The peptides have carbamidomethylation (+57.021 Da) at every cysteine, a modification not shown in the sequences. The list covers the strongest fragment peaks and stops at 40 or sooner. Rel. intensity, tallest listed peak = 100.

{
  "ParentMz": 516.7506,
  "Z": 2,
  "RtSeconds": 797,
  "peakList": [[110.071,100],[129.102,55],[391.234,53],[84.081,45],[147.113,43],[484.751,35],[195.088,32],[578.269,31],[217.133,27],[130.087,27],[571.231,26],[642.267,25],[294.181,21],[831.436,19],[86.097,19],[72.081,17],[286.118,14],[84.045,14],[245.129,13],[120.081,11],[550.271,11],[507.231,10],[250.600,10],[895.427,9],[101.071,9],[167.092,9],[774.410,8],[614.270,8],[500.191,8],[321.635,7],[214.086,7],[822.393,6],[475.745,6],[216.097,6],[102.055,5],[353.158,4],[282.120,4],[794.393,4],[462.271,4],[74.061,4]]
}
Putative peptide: HGSAM[Oxidation]AAPFK
Match confidence: very high, 99%
Monoisotopic mass: 1031.4859 Da; Precursor mass error: +0.8 ppm; Matched intensity: 88%; Protein: Ig-like domain-containing protein (MEDL_46738, A0A8S3TW36); Location: 105-114; Residues whose order the peaks leave open: none
Peak assignments: 110.07 H immonium | 129.10 y1-H2O | 391.23 y3 | 84.08 K-NH3 immonium | 147.11 y1 | 484.75 precursor-CH4SO^2 | 195.09 b2 | 578.27 b7-CH4SO | 217.13 internal PF-CO | 130.09 y1-NH3 | 571.23 b6 | 642.27 b7 | 294.18 y2 | 831.44 y9-CH4SO | 286.12 b6^2 | 245.13 internal PF | 120.08 F immonium | 507.23 b6-CH4SO | 250.60 b5^2 | 895.43 y9 | 167.09 a2 | 774.41 y8-CH4SO | 614.27 a7 | 500.19 b5 | 321.64 b7^2 | 822.39 b9-CH4SO | 216.10 internal GSA | 353.16 b4 | 282.12 b3 | 462.27 y4

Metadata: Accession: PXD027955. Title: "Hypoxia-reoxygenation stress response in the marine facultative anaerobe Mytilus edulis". Sample origin: Mytilus edulis. Conditions of this sample: material: digestive gland mitochondria; extract: phosphoprotein enrichment; treatment: normoxic control. Digestion of the proteins employed trypsin. The peptides were measured on Q Exactive.